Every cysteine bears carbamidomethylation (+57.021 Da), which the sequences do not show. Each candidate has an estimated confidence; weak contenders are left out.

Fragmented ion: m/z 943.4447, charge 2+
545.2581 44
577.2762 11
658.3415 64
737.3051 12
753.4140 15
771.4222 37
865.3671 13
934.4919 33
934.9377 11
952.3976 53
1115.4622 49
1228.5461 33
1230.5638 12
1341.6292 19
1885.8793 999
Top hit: TGDGK[+86.0368]ILYSQCGDVMR
Certainty: 40%
Alternatives: anything else, probability 60%
Ion assignments:
545.2581 44 b(5)
577.2762 11 y(5)
658.3415 64 b(6)
737.3051 12 y(6)
753.4140 15 b(7)-H2O
771.4222 37 b(7)
865.3671 13 y(7)
934.4919 33 b(8)
934.9377 11 parent-NH3^2
952.3976 53 y(8)
1115.4622 49 y(9)
1228.5461 33 y(10)
1230.5638 12 ?
1341.6292 19 y(11)
1885.8793 999 parent

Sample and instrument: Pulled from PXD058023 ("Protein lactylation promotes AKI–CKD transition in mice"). Sample from Mus musculus. The sample: material: kidney. Digestion was done with trypsin. Instrument | timsTOF Pro. Peaks come from MaxQuant's processed lists, in which most multiply charged fragments are given as 1+.